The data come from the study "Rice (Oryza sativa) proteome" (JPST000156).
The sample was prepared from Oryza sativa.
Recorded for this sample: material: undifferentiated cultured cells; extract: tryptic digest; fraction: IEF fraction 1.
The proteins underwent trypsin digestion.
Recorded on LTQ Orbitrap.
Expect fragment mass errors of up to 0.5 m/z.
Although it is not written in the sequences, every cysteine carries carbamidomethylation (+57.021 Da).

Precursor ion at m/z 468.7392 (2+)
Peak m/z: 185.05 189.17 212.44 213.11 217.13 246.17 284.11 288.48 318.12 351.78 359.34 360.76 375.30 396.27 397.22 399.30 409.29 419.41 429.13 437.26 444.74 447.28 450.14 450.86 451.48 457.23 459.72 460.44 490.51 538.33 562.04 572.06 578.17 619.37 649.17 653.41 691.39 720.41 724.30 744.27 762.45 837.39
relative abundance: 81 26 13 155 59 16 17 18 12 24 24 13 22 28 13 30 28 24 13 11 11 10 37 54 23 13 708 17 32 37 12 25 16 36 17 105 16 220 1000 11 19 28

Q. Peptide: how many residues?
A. 8 residues.

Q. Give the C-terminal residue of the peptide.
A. Arginine, written R.

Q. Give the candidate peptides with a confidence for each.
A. VIADYEAR
Reliability: 99%

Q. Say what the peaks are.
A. {"y6": 724.30, "prec-H2O^2": 459.72, "b2": 213.11, "y5": 653.41, "a2": 185.05, "y4": 538.33, "b4": 399.30, "y7": 837.39, "y7^2": 419.41, "y3": 375.30, "b7": 762.45, "b6": 691.39, "y2": 246.17}

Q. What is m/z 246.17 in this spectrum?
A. The peak at m/z 246.17 comes from y2, that is, the last 2 residues (AR), charge 1+.